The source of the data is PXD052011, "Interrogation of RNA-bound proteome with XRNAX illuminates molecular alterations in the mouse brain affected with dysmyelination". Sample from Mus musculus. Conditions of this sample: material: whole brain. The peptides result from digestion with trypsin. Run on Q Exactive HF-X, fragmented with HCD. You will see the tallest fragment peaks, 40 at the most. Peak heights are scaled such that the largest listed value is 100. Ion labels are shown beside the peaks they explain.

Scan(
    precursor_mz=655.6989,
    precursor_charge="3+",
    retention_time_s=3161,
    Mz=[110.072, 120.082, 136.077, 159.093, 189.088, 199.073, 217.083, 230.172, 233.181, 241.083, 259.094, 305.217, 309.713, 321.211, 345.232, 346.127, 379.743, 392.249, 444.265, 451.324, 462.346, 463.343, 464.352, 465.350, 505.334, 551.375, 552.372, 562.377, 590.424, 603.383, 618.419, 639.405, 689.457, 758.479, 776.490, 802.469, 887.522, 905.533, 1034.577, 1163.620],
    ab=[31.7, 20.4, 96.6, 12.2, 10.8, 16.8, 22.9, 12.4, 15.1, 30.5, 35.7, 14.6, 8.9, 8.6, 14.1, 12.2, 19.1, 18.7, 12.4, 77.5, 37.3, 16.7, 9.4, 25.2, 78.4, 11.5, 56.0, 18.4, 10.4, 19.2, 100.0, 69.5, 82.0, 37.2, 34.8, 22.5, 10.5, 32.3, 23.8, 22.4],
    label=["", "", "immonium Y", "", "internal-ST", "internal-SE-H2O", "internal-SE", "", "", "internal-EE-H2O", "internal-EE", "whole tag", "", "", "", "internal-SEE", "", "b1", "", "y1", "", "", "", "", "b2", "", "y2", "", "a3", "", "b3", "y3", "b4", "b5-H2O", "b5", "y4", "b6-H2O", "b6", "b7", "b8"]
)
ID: (+304.21)-SLIASEEEYSTK(+304.21) (confidence 0.99)
Modified residues: a TMTpro tag on the N-terminus and a TMTpro tag on K12 | Chemical formula: C74[13C]14H143N15[15N]4O30 | Monoisotopic mass: 1964.0599 Da | Mass error: +7.6 ppm | Intensity explained: 76% | Backbone bonds with an ion: 11 of 11 | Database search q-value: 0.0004 | Protein match: Isoform 2 of Tropomyosin beta chain (Tpm2, P58774-2) | Location: 206-217 | Order not shown by the fragments: none